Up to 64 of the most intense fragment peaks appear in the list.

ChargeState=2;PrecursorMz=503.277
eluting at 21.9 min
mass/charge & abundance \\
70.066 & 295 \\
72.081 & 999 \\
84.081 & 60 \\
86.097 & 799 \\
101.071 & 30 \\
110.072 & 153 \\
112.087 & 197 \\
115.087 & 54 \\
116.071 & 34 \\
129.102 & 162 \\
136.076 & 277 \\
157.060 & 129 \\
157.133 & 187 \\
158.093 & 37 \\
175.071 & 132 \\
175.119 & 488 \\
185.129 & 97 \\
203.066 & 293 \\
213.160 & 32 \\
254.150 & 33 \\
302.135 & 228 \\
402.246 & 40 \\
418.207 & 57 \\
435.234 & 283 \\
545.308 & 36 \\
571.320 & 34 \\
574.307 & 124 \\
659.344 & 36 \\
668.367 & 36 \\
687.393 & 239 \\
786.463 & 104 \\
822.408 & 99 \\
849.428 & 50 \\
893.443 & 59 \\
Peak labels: 175.119 y1, 435.234 y3, 402.246 y6++, 203.066 b2, 302.135 b3, 571.320 b5, 668.367 b6, 158.093 y1-NH3, 418.207 y3-NH3, 574.307 y4-NH3, 687.393 y5-NH3, 786.463 y6-NH3, 175.071 a2, 213.160 VL internal, 70.066 imm P, 72.081 imm V, 86.097 imm L/I, 112.087 imm R-NH3, 136.076 imm Y
Proposed sequence: SDVLRPYR [firm, 99%]
Elemental formula: C44H72N14O13; Backbone bonds with an ion: 5 of 7; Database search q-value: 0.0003

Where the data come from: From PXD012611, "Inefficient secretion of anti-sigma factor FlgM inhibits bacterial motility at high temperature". Species: Escherichia coli. SLS lysis with heat and sonication, reduction, alkylation, trypsin digestion, C18 cleanup; pooled peptides split into 6 high-pH fractions for library; nanoLC C18 on Q Exactive Plus, DDA top10 for library, DIA 19 windows for samples. enzyme=trypsin.